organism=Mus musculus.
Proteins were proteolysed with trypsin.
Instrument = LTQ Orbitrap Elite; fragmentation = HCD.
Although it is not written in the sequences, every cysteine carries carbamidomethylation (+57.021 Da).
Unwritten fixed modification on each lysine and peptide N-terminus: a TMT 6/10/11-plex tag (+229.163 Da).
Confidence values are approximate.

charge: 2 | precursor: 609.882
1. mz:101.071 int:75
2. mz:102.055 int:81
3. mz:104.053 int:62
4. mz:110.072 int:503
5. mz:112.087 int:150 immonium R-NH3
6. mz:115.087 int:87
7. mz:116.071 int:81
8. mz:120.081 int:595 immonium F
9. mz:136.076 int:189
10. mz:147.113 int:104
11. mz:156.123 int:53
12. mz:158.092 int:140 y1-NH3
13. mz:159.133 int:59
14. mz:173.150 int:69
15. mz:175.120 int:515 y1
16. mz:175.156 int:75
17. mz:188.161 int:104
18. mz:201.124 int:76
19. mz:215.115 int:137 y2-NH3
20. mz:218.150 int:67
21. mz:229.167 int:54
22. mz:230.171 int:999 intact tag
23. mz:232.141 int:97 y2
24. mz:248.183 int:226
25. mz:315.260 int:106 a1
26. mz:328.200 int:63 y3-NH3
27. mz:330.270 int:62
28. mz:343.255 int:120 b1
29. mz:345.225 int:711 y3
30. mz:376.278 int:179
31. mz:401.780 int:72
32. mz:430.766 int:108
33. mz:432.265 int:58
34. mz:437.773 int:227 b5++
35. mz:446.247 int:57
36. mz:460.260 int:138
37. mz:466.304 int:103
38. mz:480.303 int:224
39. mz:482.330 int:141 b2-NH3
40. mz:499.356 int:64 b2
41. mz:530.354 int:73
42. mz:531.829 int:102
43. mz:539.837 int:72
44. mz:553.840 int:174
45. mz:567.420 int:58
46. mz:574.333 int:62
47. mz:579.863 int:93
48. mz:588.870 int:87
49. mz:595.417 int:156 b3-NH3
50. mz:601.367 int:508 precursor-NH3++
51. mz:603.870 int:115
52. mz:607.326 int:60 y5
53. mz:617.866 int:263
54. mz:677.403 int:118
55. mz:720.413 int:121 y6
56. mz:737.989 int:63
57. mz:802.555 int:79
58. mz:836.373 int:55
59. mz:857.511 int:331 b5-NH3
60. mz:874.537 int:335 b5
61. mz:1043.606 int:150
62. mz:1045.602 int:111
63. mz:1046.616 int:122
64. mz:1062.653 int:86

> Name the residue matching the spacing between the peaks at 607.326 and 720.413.
A residue mass of 113.084, that of leucine or isoleucine (L/I), matches the observed gap of 113.087.

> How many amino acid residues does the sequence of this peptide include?
Peptide length = 8 residues.

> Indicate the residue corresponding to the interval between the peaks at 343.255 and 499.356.
They sit 156.101 apart, and that matches arginine (R) (residue mass 156.101).

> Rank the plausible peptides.
IRIFDLGR
Estimated probability: 0.99